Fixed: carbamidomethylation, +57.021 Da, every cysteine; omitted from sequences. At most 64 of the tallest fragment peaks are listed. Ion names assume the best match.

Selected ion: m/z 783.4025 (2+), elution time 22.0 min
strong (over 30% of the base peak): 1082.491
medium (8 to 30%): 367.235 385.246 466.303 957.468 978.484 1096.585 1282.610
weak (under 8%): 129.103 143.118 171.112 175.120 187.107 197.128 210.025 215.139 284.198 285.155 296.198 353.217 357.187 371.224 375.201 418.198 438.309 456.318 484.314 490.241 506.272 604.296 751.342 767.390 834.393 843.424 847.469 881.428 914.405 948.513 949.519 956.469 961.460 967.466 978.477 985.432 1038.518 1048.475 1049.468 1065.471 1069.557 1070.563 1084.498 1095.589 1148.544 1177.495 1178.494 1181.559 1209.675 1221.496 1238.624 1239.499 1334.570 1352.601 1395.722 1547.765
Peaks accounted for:
y1 175.120
y3 375.201
y6 751.342
y7 914.405
y8 985.432
y9 1082.491
y10 1181.559
y11 1282.610
b2 171.112
b3 284.198
b4 385.246
b5 484.314
y3-H2O 357.187
y9-NH3 1065.471
b4-H2O 367.235
b5-H2O 466.303
a2 143.118
a5 456.318
internal VP 197.128
internal IT 215.139
Possible peptides:
* AVITVPAYFNDAER (prob. 99%)
Mods: none; Chemical formula: C71H108N18O22; Calculated mass: 1564.7886 Da; Precursor error: +1.2 ppm; Explained intensity: 54%; Bond coverage: 9 of 13; Source protein: Chaperone protein DnaK (dnaK, Q6HDK7); Position in protein: 112-125; Neutral mass: 1564.790 Da; Order taken from the database: A1-V2, F9-D11, A12-E13

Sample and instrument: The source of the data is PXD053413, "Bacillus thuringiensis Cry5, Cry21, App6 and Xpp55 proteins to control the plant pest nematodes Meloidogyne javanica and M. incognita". The sample was prepared from Bacillus thuringiensis. Cleavage enzyme: trypsin. The measurements were made on TripleTOF 6600.